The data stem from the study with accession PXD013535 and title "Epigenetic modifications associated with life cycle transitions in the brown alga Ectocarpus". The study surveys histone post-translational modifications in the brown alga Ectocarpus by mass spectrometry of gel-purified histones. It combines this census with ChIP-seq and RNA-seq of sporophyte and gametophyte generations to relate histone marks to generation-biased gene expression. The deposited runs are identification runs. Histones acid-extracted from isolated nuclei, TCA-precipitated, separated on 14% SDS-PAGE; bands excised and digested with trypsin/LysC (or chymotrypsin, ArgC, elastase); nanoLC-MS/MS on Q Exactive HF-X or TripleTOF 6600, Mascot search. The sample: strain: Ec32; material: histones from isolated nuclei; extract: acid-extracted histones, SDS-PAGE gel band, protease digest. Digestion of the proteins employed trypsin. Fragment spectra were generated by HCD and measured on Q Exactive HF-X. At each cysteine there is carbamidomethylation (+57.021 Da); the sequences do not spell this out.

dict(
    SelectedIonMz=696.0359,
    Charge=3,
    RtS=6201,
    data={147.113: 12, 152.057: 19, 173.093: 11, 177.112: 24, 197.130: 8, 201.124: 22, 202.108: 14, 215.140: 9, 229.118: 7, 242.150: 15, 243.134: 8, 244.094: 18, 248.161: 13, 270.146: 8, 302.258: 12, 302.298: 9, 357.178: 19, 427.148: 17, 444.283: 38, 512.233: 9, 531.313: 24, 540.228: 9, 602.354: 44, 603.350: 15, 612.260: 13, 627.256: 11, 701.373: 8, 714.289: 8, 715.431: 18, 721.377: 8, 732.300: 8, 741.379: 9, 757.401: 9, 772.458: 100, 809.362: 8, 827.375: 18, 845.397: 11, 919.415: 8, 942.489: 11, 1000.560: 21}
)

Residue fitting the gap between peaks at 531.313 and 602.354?
The spacing of 71.041 matches alanine (A), whose residue mass is 71.037.

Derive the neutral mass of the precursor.
It is 2085.086 Da, since (m/z − 1.00728) × 3 gives that value.

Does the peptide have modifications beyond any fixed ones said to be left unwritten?
None.

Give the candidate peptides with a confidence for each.
EAEDLSSILQDIGIASPVTK
Reliability: 99%

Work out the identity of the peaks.
y(8) = 772.458, y(6) = 602.354, y(4) = 444.283, y(5) = 531.313, internal LS = 201.124, y(10) = 1000.560, internal LQD = 357.178, y(7) = 715.431, b(8)-18 = 827.375, internal QD = 244.094, b(4)-18 = 427.148, internal LQ = 242.150, y(2) = 248.161, y(1) = 147.113, b(8) = 845.397, a(2) = 173.093, b(6)-18 = 627.256, b(5)-18 = 540.228, b(7) = 732.300, internal PV = 197.130, b(7)-18 = 714.289, internal DL = 229.118

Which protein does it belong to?
Vacuolar protein-sorting-associated protein 36 (Esi_0306_0005, D7FWH2), residues 216 to 235.

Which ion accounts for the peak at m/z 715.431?
mz=715.431; ion=y(7); description=the last 7 residues (IASPVTK), charge 1+